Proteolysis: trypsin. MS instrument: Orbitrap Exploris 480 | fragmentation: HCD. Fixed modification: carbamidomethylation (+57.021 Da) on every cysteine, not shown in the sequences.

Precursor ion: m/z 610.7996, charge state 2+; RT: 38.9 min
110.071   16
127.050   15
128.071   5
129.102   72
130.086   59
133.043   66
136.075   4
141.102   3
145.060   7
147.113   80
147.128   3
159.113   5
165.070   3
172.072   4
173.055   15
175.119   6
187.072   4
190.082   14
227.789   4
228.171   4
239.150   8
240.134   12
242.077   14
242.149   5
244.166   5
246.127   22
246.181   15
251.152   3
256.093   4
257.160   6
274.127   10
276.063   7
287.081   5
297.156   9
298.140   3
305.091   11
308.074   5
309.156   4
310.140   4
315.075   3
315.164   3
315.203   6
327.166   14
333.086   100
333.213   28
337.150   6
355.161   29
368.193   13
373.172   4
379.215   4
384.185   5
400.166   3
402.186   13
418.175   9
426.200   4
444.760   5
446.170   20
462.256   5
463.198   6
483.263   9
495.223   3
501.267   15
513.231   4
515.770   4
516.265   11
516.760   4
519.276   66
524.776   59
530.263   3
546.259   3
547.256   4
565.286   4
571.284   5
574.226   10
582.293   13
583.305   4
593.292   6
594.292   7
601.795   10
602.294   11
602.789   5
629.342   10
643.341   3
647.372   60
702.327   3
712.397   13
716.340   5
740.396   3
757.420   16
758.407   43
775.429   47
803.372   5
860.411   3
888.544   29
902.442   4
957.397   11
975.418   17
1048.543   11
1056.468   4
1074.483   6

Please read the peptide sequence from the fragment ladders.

Precursor m/z = 610.7996, charge = 2+, neutral mass = 1219.585 Da.

From the C-terminus, the y series, with water plus one proton (19.018) as its origin:
y1 147.113: +128.095 = K
y2 246.181: +99.068 = V
y3 333.213: +87.032 = S
y4 462.256: +129.043 = E
y5 519.276: +57.020 = G
y6 647.372: +128.096 = K
y7 775.429: +128.057 = Q
y9 1048.543: +273.114 = a gap that could be C(+57.02) + L/I, or S + W
Difference between MH+ and the last y ion: 172.05 = a gap that could be D + G

The b series is read from the N-terminus and starts from a proton (1.007):
b2 173.055: +172.048 = a gap that could be D + G
b3 333.086: +160.031 = C(+57.02)
b4 446.170: +113.084 = L/I
b5 574.226: +128.056 = Q
b6 702.327: +128.101 = K
b 975.418: +273.091 = an open gap
b 1074.483: +99.065 = V
MH+ - H2O - last b ion: 128.10 = K

Partial sequence: (172.048 Da)CLQKGESVK. L stands for leucine or isoleucine, which have the same mass.

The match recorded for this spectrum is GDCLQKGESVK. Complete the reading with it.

GD weighs 172.048, for the gap of 172.048.
Total: 1219.587 Da calculated, 1219.585 Da from the precursor.

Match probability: 99%
Peak annotations:
129.10,y1-H2O
130.09,y1-NH3
133.04,imm. C(cam)
145.06,a2
147.11,y1
173.06,b2
187.07,int GE
228.17,y2-H2O
242.15,int LQ
246.18,y2
257.16,int QK
276.06,int DC
297.16,int KGE-H2O
305.09,a3
315.08,b3-H2O
315.16,int KGE
315.20,y3-H2O
333.09,b3
333.21,y3
373.17,int GESV
379.22,y7-H2O 2+
418.18,a4
444.76,y8 2+
446.17,b4
462.26,y4
501.27,y5-H2O
515.77,y9-H2O 2+
516.27,y9-NH3 2+
519.28,y5
524.78,y9 2+
574.23,b5
582.29,y10 2+
601.80,parent-H2O 2+
602.29,parent-H2O 2+ isotope
647.37,y6
702.33,b6
757.42,y7-H2O
758.41,y7-NH3
775.43,y7
975.42,b9
1048.54,y9
1056.47,b10-H2O
1074.48,b10